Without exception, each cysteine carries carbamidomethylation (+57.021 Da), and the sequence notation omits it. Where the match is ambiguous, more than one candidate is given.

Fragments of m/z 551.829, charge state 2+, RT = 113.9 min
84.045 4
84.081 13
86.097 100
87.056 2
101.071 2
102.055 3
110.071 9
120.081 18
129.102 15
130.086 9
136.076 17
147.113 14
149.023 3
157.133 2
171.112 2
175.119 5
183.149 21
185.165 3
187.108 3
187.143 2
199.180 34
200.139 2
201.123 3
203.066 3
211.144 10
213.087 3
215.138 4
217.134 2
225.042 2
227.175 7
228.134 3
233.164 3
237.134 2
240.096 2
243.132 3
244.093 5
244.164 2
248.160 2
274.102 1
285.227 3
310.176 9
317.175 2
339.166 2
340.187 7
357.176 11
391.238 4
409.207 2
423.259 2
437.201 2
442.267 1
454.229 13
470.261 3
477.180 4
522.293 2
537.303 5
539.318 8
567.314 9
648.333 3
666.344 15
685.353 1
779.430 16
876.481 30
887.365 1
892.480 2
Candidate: LLPLENLYK (99%)
Modifications: none
Monoisotopic mass: 1101.6434 Da
Share of listed intensity explained: 78%
Bond coverage: 7 of 8
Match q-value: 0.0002
Source protein: Eh domain containing/past-1-related (A0A3Q0KGY0)
Residues: 31-39
Organism: Schistosoma mansoni
Precursor neutral mass: 1101.643 Da
Residues whose order the peaks leave open: none
Labelled peaks: 84.045: E-18 immonium, 84.081: K-17 immonium, 86.097: L/I immonium, 87.056: N immonium, 102.055: E immonium, 129.102: y1-18, 130.086: y1-17, 136.076: Y immonium, 147.113: y1, 183.149: int. LP-28, 199.180: a2, 200.139: int. NL-28, 211.144: int. LP, 215.138: int. LE-28, 227.175: b2, 228.134: int. NL, 243.132: int. LE, 244.093: int. EN, 310.176: y2, 339.166: int. LEN-18, 340.187: int. PLE, 357.176: int. LEN, 423.259: y3, 454.229: int. PLEN, 470.261: int. LENL, 537.303: y4, 567.314: int. PLENL, 648.333: y5-18, 666.344: y5, 779.430: y6, 876.481: y7

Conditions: The sample was taken from Schistosoma mansoni. Conditions of this sample: material: male posterior third (back end); time: adult, 45 days after mouse infection; sex: male. The digesting enzyme was trypsin.